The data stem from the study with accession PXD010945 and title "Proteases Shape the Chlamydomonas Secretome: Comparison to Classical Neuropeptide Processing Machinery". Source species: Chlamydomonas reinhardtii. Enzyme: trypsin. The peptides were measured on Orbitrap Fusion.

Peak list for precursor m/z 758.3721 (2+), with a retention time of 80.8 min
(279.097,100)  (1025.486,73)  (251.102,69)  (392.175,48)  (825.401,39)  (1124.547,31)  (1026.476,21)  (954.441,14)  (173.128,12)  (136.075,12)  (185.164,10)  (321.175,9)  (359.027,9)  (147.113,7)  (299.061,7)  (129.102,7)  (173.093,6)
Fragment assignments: y1 = 147.11, y3 = 321.18, y8 = 825.40, y9 = 954.44, y10 = 1025.49, b2 = 279.10, b3 = 392.18, b10 = 1124.55, y1-H2O = 129.10, a2 = 251.10, imm Y = 136.08
Best candidate: DYLVAEGYNVASSK
Est. probability: 99%
Modified residues: none | Formula: C67H102N16O24 | Error: +2.9 ppm | Backbone bonds with an ion: 8 of 13 | Protein: Radial spoke head protein 9 homolog (RSP9, Q27YU5) | Residues: 59-72 | Residues the ladder does not order: D1-Y2, G7-V10